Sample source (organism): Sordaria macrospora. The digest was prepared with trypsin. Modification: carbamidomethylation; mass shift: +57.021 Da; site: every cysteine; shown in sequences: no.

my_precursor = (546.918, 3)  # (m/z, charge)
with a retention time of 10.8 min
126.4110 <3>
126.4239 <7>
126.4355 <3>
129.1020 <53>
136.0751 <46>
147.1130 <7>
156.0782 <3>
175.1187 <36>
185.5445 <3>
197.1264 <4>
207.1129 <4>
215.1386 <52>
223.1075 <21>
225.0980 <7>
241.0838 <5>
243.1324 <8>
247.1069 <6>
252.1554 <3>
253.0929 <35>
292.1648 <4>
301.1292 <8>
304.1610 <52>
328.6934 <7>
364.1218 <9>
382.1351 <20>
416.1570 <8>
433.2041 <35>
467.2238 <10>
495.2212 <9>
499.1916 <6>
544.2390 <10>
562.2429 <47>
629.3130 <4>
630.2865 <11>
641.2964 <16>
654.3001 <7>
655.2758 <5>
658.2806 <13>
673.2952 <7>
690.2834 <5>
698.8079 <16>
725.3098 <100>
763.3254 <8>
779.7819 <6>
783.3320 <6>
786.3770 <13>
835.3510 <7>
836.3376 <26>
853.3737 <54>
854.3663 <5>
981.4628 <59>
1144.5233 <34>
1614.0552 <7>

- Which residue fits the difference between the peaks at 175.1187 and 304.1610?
  Gap of 129.0423 observed, consistent with residue mass 129.0426 for glutamate (E).

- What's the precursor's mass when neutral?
  Applying (m/z − 1.00728) × 3 yields 1637.732 Da.

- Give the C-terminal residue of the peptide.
  R, that is, arginine.

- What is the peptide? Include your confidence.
  LEDHYKQYEEER
Chance of being right: 99%

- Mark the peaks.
  y5+ (725.3098), y7+ (981.4628), y6+ (853.3737), y2+ (304.1610), a2+ (215.1386), y4+ (562.2429), imm. Y (136.0751), y1+ (175.1187), y3+ (433.2041), internal-DH (253.0929), y8+ (1144.5233), y6-NH3+ (836.3376), internal-EDH (382.1351), y9++ (641.2964), y10++ (698.8079), b6+ (786.3770), b5+ (658.2806), a5+ (630.2865), a4+ (467.2238), y4-H2O+ (544.2390), b4+ (495.2212), internal-EDH-H2O (364.1218), internal-DHY (416.1570), b2+ (243.1324), y11++ (763.3254), internal-HY (301.1292), internal-DH-CO (225.0980), y6-H2O+ (835.3510), internal-YK (292.1648)

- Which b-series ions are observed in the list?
  b2, b4, b5 and b6.

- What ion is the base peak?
  The ion at m/z 725.3098 is y5+, corresponding to the last 5 residues (YEEER), charge 1+.

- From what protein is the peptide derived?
  Farnesyl diphosphate synthase (SMACR_03244, A0A8S9A2J7), residues 302 to 313.